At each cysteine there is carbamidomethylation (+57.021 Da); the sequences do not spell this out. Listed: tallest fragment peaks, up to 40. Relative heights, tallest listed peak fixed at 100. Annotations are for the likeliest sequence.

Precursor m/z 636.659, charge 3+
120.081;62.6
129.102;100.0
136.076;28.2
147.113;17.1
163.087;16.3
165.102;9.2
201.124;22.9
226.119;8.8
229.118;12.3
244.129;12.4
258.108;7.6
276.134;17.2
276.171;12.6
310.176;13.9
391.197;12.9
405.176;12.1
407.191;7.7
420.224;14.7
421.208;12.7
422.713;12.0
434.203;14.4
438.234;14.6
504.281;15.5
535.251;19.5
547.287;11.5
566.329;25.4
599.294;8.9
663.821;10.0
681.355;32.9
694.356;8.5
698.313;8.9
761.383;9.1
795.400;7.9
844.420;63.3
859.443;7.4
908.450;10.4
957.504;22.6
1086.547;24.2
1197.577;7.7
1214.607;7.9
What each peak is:
mz,ion
120.081,F immonium
129.102,y1-H2O
136.076,Y immonium
147.113,y1
163.087,a1
201.124,internal DI-CO
229.118,internal DI
244.129,internal KD
258.108,internal QE
276.134,internal FQ
310.176,y2
405.176,internal FQE
407.191,internal YDK
420.224,y3-H2O
421.208,y3-NH3
422.713,y6 2+
434.203,b3
438.234,y3
504.281,internal KDIF
535.251,internal YDKQ
547.287,b4
566.329,y4
599.294,y9-NH3 2+
681.355,y5
694.356,b5
795.400,y12 2+
844.420,y6
859.443,y13 2+
957.504,y7
1086.547,y8
1197.577,y9-NH3
1214.607,y9
Best match: (carb)-FKDIFQEIYDKQYK (99%)
PTMs: carbamylation on the N-terminus | Calculated monoisotopic mass: 1906.9465 Da | Share of listed intensity explained: 89% | From protein: Isocitrate dehydrogenase [NADP] cytoplasmic (IDH1, O75874) | Protein positions: 223-236 | Taxon: Homo sapiens

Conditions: Material from Homo sapiens was analysed. Conditions of this sample: clinical group: histologically normal; time: adult; material: natural killer cells; extract: basic reversed-phase peptide fractionation; method: basic reversed-phase fractionation, LTQ Orbitrap Elite; fraction: 13. Protein digestion was performed with trypsin. These are HCD spectra.